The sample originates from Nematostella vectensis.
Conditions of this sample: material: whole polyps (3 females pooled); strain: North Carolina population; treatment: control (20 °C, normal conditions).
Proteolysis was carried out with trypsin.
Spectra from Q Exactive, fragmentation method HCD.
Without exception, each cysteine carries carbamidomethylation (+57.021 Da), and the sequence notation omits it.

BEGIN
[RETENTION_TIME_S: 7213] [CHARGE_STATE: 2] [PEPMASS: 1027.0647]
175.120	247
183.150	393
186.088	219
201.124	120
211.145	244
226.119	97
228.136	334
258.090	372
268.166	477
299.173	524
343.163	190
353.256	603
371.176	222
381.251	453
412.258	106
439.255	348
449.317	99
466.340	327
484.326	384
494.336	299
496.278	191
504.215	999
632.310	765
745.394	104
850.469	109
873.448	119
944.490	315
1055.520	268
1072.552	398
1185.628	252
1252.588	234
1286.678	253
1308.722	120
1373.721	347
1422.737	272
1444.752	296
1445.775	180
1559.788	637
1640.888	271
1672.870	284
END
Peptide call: IGPLLDASTIQAQIKPCLD
Match probability: 99%
Mods: only the fixed ones; Molecular formula: C90H153N23O29S; Calculated monoisotopic mass: 2052.0925 Da; Intensity explained: 72%; Cleavages seen: 13 of 18; Protein: Phosphatase PP2A regulatory subunit A/Splicing factor 3B subunit 1-like HEAT repeat domain-containing protein (NEMVEDRAFT_v1g237453, A7SRI7); Protein's organism: Nematostella vectensis; Cleavage: one end was not made by the enzyme; Order taken from the database: I1-P3, P16-D19
Identified fragments: 504.215 is y4; 632.310 is y5; 1559.788 is y14; 353.256 is a4; 268.166 is b3; 381.251 is b4; 1072.552 is y9; 183.150 is PL-CO internal; 258.090 is PC internal; 439.255 is PLLD internal; 1373.721 is y12; 466.340 is a5; 944.490 is y8; 494.336 is b5; 1444.752 is y13; 1672.870 is y15; 1055.520 is y9-NH3; 1286.678 is y11; 1185.628 is y10; 211.145 is PL internal; 371.176 is PCL internal; 1308.722 is b13; 873.448 is y7; 850.469 is b9-H2O; 745.394 is y6